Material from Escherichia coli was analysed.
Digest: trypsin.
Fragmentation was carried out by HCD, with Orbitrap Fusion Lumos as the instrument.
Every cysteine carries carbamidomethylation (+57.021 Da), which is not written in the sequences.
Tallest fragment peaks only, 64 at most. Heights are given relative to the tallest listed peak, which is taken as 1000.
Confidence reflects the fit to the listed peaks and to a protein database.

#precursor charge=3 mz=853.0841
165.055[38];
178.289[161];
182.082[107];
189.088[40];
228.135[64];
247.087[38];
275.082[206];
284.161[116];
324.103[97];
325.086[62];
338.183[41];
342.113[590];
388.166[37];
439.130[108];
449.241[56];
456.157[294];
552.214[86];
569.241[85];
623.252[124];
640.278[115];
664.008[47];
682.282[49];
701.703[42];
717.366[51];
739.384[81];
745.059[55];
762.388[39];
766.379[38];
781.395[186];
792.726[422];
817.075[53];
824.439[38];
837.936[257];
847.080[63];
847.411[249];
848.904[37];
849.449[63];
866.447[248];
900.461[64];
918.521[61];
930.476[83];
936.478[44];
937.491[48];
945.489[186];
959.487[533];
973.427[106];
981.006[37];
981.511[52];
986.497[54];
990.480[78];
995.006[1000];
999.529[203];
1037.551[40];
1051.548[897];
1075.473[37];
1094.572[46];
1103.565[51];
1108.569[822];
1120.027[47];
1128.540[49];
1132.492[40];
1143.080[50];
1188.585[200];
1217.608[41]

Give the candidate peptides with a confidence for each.
STIFVQSHVPEHAQLGWALNCY - 0.99

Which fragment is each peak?
* 182.082 = y1
* 189.088 = b2
* 228.135 = internal-VQ
* 247.087 = internal-NC-CO
* 275.082 = internal-NC
* 284.161 = b3-H2O
* 324.103 = y2-H2O
* 342.113 = y2
* 388.166 = internal-LNC
* 439.130 = y3-NH3
* 449.241 = b4
* 456.157 = y3
* 552.214 = y4-NH3
* 569.241 = y4
* 623.252 = y5-NH3
* 640.278 = y5
* 717.366 = b13^2
* 781.395 = b14^2
* 837.936 = b15^2
* 847.080 = parent-H2O^3
* 847.411 = parent-NH3^3
* 866.447 = b16^2
* 900.461 = b8
* 959.487 = b17^2
* 981.511 = b9-H2O
* 986.497 = b18-NH3^2
* 995.006 = b18^2
* 999.529 = b9
* 1051.548 = b19^2
* 1108.569 = b20^2
* 1120.027 = y19-NH3^2
* 1128.540 = y19^2
* 1188.585 = b21^2